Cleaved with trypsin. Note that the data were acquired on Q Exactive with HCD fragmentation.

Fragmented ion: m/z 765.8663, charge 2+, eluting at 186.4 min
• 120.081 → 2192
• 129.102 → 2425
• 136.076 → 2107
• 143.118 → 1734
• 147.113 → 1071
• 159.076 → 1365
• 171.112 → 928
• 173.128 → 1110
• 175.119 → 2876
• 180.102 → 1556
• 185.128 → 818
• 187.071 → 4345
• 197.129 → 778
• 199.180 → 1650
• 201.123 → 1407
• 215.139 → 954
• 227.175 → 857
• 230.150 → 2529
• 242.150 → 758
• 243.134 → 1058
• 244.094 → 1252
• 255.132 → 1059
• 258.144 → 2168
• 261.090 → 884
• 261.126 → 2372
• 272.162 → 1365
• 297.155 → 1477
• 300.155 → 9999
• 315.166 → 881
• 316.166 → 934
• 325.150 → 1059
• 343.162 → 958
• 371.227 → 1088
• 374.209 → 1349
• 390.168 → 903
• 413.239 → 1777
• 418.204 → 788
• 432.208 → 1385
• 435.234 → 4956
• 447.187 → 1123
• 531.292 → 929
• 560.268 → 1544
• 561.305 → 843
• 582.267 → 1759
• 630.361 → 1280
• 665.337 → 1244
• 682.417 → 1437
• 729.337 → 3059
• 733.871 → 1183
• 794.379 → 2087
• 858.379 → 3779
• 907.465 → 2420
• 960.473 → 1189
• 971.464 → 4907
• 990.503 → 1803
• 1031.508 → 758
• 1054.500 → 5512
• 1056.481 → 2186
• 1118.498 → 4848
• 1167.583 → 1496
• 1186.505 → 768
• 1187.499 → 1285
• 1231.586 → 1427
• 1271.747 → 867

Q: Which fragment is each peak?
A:
- 175.119: y1
- 435.234: y3
- 582.267: y4
- 729.337: y5
- 858.379: y6
- 971.464: y7
- 1118.498: y8
- 1231.586: y9
- 187.071: b2
- 300.155: b3
- 413.239: b4
- 418.204: y3-NH3
- 665.337: y5-CH4SO
- 794.379: y6-CH4SO
- 907.465: y7-CH4SO
- 1054.500: y8-CH4SO
- 1167.583: y9-CH4SO
- 159.076: a2
- 272.162: a3
- 733.871: precursor-CH4SO 2+
- 185.128: internal AL
- 199.180: internal LI-CO
- 215.139: internal LE-CO
- 227.175: internal LI
- 243.134: internal LE
- 261.126: internal IM[Oxidation]
- 374.209: internal LIM[Oxidation]
- 390.168: internal M[Oxidation]LE
- 120.081: imm(F)
- 136.076: imm(Y)

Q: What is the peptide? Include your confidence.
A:
  DALIM[Oxidation]LEFM[Oxidation]PYR | firm